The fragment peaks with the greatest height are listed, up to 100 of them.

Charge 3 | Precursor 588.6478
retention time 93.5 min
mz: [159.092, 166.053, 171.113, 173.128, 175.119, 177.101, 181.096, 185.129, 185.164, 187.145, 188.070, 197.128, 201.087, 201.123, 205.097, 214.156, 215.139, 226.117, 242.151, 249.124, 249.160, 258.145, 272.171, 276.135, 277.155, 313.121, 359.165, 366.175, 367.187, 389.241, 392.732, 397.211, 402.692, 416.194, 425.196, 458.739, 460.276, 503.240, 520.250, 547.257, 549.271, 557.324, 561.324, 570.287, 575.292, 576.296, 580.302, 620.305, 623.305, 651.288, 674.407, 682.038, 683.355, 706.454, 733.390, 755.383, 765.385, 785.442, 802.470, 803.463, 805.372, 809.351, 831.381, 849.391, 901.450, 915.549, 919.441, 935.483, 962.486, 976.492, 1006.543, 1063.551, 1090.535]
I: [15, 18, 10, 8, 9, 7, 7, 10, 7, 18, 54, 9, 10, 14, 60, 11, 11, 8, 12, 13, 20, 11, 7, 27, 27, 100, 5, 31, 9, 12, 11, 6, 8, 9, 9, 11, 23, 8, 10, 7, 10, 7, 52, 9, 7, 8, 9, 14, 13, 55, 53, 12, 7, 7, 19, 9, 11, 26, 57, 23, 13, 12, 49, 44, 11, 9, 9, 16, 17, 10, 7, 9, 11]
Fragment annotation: y3 +LEK = 389.241, y4 +A = 460.276, y5 +T = 561.324, y6 +I = 674.407, y7 +Q = 802.470, y8 +I = 915.549, y10^2 +PT = 557.324, b3 +DLH = 366.175, b5 +PG = 520.250, b6 +M = 651.288, b8 +PT = 849.391, b8^2 = 425.196, b9 +I = 962.486, b10 +Q = 1090.535, y2-18 = 258.145, y7-17 = 785.442, y7-18^2 = 392.732, b8-18 = 831.381, b8-18^2 = 416.194, a2 = 201.123
Candidate peptides:
1. DLHPGMPTIQITALEK: 99%
PTMs: none
Chemical formula: C78H130N20O24S
Theoretical neutral mass: 1762.9288 Da
Share of listed intensity explained: 40%
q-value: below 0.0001
Source protein: HEAT repeat-containing protein 1 (Heatr1, A0A8C2MP98)
Position in protein: 1094-1109
Order taken from the database: D1-H3, P4-G5, P7-T8, L14-K16

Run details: The specimen is from Cricetulus griseus. Proteins were subjected to digestion with trypsin. MS instrument: Orbitrap Eclipse | fragmentation: HCD.